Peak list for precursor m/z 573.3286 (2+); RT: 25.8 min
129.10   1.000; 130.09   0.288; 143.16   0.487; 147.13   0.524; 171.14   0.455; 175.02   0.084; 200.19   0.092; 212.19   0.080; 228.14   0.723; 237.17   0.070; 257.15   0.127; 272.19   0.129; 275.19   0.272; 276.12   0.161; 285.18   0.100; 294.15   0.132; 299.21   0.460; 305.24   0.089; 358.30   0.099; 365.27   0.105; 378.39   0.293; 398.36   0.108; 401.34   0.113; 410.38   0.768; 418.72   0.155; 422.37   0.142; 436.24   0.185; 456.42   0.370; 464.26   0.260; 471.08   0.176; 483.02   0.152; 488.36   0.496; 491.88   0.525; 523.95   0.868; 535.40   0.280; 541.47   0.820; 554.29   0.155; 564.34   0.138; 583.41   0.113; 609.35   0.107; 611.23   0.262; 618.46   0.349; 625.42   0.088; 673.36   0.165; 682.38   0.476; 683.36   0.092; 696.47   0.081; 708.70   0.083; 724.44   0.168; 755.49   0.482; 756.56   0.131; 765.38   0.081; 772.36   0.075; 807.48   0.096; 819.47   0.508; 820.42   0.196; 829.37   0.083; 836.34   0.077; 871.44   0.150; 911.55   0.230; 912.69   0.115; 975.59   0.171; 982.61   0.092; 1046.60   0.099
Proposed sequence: VAGVHFLM[Oxidation]KK (confidence 99%)
Molecular formula: C53H88N14O12S
Monoisotopic mass: 1144.6427 Da
Precursor mass error: -0.0 ppm
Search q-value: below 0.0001
From protein: Dihydrolipoyl dehydrogenase (lpd, I7FX95)
Residues: 94-103
Species: Mycolicibacterium smegmatis
Observed mass: 1144.643 Da
Assigned peaks: 129.10 is y1-H2O+; 523.95 is y9++; 410.38 is y6++; 228.14 is b3+; 147.13 is y1+; 819.47 is y6+; 488.36 is y8++; 143.16 is a2+; 682.38 is y5+; 299.21 is a4+; 171.14 is b2+; 535.40 is y4+; 275.19 is y2+; 611.23 is b6+; 464.26 is b5+; 820.42 is y6+ iso1; 436.24 is a5+ or b8++; 975.59 is y8+; 724.44 is b7+; 871.44 is b8+; 422.37 is y3+; 564.34 is precursor-H2O++; 257.15 is y2-H2O+; 1046.60 is y9+; 200.19 is a3+; 982.61 is b9-NH3+; 683.36 is y5+ iso1; 696.47 is a7+

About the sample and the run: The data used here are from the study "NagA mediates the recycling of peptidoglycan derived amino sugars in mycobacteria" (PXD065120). The biological source of the sample is Mycolicibacterium smegmatis. Recorded for this sample: material: whole cells; medium: Middlebrook 7H9; time: mid-exponential phase (OD600 0.8); genotype: nagA deletion mutant. Protease for the digest: trypsin. The instrument was Orbitrap Fusion. Fragment masses are of low resolution, good to about 0.5 m/z.